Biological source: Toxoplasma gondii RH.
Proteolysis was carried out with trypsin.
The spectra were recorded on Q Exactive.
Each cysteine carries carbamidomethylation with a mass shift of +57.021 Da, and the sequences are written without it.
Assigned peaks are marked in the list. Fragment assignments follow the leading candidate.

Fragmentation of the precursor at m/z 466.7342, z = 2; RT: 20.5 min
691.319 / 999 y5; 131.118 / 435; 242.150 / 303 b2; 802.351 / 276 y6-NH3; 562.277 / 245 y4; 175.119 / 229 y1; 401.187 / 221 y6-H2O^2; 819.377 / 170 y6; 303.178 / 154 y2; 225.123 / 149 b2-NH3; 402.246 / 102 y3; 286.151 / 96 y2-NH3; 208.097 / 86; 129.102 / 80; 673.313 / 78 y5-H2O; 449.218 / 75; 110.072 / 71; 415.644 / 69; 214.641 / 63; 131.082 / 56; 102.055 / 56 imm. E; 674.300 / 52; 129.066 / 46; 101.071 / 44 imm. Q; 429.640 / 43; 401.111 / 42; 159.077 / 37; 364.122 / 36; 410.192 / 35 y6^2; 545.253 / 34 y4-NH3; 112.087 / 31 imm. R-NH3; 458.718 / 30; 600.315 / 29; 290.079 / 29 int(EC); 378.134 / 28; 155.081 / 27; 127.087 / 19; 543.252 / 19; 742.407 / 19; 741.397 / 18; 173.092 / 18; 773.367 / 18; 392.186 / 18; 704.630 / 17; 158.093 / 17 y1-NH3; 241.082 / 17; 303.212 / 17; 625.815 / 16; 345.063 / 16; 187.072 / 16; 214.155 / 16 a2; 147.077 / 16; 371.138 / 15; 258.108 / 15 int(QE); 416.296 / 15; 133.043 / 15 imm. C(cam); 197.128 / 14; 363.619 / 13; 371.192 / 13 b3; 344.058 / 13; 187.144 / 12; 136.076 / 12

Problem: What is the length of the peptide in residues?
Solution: 7 residues long.

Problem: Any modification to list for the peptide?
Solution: No modifications to list.

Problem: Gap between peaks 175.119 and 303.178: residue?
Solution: The interval measures 128.059 and matches glutamine (Q), residue mass 128.059.

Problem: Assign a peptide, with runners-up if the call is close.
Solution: LQECVQR
Match probability: 99%